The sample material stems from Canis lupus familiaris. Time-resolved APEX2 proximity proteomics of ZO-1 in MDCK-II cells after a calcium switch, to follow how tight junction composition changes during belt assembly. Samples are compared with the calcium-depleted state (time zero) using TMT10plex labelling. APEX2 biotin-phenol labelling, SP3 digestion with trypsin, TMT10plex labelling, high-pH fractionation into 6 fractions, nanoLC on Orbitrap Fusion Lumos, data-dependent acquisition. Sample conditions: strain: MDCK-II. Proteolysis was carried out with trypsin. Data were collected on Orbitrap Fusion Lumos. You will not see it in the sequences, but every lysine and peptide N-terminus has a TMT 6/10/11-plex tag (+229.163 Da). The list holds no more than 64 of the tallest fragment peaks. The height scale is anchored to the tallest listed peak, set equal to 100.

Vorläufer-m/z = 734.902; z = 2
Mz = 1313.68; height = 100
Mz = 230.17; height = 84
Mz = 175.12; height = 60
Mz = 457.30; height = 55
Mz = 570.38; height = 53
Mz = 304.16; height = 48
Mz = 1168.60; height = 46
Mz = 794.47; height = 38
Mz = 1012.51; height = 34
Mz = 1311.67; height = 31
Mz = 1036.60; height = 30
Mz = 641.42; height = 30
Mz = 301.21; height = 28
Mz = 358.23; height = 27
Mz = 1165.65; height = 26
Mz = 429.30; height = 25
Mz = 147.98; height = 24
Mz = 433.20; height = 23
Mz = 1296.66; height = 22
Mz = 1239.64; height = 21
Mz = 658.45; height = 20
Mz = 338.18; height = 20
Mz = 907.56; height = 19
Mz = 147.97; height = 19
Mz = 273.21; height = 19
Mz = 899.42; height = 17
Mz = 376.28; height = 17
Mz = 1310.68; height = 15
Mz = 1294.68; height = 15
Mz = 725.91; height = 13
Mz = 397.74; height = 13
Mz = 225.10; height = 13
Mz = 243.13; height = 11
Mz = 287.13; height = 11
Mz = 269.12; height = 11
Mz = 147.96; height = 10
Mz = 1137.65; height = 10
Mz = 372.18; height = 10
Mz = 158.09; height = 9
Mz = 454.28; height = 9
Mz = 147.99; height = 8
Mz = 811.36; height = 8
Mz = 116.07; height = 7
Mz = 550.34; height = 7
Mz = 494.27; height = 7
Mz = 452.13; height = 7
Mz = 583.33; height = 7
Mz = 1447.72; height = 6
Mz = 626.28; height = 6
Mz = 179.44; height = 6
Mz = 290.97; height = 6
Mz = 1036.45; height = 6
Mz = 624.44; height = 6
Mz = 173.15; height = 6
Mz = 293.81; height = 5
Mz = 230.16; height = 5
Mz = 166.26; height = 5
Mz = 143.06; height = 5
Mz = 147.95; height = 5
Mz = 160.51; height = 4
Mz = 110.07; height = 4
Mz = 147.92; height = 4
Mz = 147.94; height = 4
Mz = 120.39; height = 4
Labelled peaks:
whole tag: 230.17
y1: 175.12
b3: 457.30
b4: 570.38
y2: 304.16
y10: 1168.60
b6: 794.47
y8: 1012.51
b8: 1036.60
b5: 641.42
b1: 301.21
b2: 358.23
b9: 1165.65
a3: 429.30
y3: 433.20
LAH[Oxidation] internal: 338.18
b7: 907.56
a1: 273.21
y7: 899.42
b10: 1294.68
b6++: 397.74
AH[Oxidation] internal: 225.10
LE internal: 243.13
y2-NH3: 287.13
a9: 1137.65
LEE internal: 372.18
y1-NH3: 158.09
b7++: 454.28
y6-NH3: 811.36
b9++: 583.33
immonium H: 110.07
Shortlist: {"AGVLAH[Oxidation]LEEER": "90%"}
Modified residues: oxidation on H6; Measured neutral mass: 1467.789 Da; Residues the ladder does not order: none